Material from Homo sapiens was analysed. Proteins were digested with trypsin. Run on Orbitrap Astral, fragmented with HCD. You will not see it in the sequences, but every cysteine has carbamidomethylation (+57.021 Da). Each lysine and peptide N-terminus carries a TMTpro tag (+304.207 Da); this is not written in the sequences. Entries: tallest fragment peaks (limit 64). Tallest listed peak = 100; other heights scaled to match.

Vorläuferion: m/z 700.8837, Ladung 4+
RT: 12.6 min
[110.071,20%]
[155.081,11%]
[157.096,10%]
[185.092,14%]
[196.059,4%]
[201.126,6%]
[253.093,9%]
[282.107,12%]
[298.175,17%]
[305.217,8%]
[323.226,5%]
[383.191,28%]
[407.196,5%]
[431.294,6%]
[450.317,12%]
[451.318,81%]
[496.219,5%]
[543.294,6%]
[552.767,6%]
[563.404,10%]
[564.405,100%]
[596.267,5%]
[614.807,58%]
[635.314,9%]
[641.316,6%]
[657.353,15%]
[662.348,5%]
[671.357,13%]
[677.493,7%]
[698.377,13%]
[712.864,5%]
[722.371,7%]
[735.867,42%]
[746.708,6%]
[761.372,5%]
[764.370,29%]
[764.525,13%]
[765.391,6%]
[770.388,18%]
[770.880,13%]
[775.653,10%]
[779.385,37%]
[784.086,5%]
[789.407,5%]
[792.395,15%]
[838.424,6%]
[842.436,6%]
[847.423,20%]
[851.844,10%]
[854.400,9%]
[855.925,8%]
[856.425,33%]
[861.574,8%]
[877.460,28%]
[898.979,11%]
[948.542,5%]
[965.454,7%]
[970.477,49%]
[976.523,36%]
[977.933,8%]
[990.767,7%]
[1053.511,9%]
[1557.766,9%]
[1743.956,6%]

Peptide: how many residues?
It has 20 residues.

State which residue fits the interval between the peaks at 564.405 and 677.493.
The distance between the peaks is 113.088, which fits the residue mass of leucine or isoleucine (L/I), 113.084.

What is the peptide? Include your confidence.
DTQDIVHDLESPGIDPSIIK (very high, 99%)

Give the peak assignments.
y(2) (564.405); y(1) (451.318); b(8)(2+) (614.807); b(15)(2+) (970.477); b(10)(2+) (735.867); b(11)(2+) (779.385); b(6) (976.523); b(13)(2+) (856.425); b(4) (764.370); b(5) (877.460); int PGID (383.191); imm. H (110.071); b(13)-H2O(2+) (847.423); b(11)-H2O(2+) (770.388); int PSI (298.175); int SP (185.092); b(9)(2+) (671.357); b(11)-NH3(2+) (770.880); y(4) (764.525); int PG (155.081); int SP-CO (157.096); b(11) (1557.766); b(17)-H2O(2+) (1053.511); int HD (253.093); y(5) (861.574); y(3) (677.493); y(5)(2+) (431.294); b(9)-H2O(2+) (662.348)

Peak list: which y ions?
y1, y2, y3, y4 and y5.